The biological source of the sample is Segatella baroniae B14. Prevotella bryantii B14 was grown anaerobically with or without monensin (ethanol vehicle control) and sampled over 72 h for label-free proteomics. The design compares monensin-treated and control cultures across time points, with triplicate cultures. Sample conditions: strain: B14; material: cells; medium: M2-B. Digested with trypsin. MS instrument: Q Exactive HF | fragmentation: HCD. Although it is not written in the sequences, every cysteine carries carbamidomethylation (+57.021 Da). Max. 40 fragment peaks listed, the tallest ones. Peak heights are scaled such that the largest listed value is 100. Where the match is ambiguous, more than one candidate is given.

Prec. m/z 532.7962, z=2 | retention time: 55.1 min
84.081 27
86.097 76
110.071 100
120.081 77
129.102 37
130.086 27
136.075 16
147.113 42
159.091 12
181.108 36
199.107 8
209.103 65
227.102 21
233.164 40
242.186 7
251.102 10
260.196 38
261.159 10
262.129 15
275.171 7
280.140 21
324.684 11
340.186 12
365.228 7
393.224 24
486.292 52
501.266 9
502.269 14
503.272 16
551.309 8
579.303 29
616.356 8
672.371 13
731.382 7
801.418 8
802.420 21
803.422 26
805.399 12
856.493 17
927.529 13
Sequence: HAAIWPELK - very high
PTMs: none | Monoisotopic mass: 1063.5815 Da | Precursor mass error: -3.4 ppm | Cleavages seen: 7 of 8 | Protein match: L-rhamnose mutarotase (rhaU, D8DVN6) | Position in protein: 22-30 | Organism: Segatella baroniae
Peak assignments: 84.081 K-NH3 immonium, 86.097 L/I immonium, 110.071 H immonium, 129.102 y1-H2O, 130.086 y1-NH3, 147.113 y1, 159.091 W immonium, 181.108 a2, 199.107 int. PE-CO, 209.103 b2, 227.102 int. PE, 242.186 y2-H2O, 260.196 y2, 262.129 b3-H2O, 280.140 b3, 340.186 int. PEL, 365.228 a4, 393.224 b4, 486.292 y4, 551.309 a5, 579.303 b5, 672.371 y5, 805.399 b7, 856.493 y7, 927.529 y8